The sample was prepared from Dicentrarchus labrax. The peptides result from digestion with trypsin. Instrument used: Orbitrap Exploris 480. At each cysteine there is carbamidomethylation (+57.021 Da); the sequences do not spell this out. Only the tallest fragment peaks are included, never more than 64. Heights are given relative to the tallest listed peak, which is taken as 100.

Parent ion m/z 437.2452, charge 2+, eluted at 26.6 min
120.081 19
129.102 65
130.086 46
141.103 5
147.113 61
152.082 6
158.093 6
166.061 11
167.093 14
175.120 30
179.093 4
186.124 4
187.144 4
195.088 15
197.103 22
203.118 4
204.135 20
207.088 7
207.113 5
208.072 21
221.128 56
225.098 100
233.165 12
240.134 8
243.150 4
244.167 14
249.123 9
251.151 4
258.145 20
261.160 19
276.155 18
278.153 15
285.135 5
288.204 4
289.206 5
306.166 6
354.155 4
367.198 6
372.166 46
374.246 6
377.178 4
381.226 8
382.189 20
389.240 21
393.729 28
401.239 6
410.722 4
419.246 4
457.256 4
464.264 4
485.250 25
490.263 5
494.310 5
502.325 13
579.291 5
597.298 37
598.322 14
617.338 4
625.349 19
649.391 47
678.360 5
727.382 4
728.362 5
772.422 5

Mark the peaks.
y1 = 147.113, y2 = 276.155, y3 = 389.240, y4 = 502.325, y5 = 649.391, y6++ = 393.729, b2 = 225.098, b3 = 372.166, b4 = 485.250, b6 = 727.382, y1-H2O = 129.102, y1-NH3 = 130.086, y2-H2O = 258.145, y4-NH3++ = 243.150, b2-H2O = 207.088, b3-H2O = 354.155, a2 = 197.103, a4 = 457.256, FI-CO internal = 233.165, FI internal = 261.160, HF internal = 285.135, FIL internal = 374.246, imm. F = 120.081

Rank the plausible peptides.
1) SHFILEK, confident, 99%